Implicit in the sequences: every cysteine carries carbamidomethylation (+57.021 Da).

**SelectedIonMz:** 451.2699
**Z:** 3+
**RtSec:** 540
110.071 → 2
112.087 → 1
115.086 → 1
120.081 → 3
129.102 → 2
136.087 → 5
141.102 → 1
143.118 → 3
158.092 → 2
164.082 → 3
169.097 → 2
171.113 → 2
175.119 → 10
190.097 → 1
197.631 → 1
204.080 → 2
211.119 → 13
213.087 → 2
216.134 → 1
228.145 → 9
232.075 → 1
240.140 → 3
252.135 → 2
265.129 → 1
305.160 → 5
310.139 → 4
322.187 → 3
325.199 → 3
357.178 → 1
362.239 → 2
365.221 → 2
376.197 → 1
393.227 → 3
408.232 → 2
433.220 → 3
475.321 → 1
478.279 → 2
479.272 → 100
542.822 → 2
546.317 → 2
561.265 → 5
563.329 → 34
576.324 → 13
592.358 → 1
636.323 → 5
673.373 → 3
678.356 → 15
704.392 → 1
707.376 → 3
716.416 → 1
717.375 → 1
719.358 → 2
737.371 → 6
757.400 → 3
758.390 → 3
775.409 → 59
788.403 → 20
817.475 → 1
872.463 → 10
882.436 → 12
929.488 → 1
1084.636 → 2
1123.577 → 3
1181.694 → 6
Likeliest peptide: VAPPAVLNDISKK
ID confidence: 0.90
PTMs: none
Molecular formula: C61H106N16O18
Calculated mass: 1350.7871 Da
Precursor error: +0.6 ppm
Matched intensity: 5%
Backbone bonds with an ion: 7 of 12
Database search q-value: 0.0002
Ions assigned:
1181.694 y11
143.118 a2
542.822 y10++
129.102 y1-H2O
365.221 b4
1084.636 y10
362.239 y3
171.113 b2
817.475 y7
475.321 y4
704.392 y6

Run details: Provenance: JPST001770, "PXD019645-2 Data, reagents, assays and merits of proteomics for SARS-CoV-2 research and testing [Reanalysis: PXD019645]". Digest: trypsin. Source instrument: Orbitrap Fusion Lumos.